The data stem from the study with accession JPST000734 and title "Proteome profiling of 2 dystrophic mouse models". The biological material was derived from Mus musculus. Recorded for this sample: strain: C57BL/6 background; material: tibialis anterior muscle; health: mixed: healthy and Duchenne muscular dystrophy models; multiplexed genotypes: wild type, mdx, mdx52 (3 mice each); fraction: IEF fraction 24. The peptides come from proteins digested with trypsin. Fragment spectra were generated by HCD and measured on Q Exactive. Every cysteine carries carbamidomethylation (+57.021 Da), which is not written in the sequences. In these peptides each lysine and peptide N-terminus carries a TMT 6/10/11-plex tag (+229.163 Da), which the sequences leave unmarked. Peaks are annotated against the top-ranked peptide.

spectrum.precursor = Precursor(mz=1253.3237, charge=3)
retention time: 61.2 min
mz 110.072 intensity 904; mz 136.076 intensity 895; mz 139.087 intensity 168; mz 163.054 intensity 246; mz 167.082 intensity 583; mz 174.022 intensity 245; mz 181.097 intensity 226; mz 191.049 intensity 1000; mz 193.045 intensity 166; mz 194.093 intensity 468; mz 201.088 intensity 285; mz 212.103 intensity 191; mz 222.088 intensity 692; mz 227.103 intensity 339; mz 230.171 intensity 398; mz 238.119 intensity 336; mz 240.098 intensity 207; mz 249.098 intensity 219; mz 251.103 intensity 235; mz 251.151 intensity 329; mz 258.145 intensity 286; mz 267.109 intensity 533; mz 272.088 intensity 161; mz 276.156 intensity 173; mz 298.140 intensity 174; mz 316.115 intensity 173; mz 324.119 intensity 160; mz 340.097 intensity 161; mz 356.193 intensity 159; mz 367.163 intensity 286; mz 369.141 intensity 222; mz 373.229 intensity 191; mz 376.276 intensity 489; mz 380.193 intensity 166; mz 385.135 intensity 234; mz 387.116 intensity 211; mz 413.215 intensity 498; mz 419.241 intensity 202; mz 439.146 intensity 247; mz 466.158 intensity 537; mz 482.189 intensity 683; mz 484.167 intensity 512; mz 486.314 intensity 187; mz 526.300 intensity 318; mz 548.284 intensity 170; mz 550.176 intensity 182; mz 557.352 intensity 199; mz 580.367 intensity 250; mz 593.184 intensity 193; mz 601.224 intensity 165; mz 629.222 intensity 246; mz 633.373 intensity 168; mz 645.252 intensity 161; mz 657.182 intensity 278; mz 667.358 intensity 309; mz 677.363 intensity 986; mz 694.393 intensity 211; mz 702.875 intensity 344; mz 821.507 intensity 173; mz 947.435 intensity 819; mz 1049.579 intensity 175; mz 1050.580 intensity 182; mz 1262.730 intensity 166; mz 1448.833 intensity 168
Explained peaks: y1 +K at 376.276, y3 +GF at 580.367, y5 +LQ at 821.507, b1 +E[Methyl] at 373.229, b2 +L at 486.314, b3 +A at 557.352, b6 +CDD at 947.435, Imm-H at 110.072, Imm-Y at 136.076, intact tag at 230.171
Sequences that fit:
1. E[Methyl]LACDDPEAEQVALLAVDYLNNHLLQGFK	40%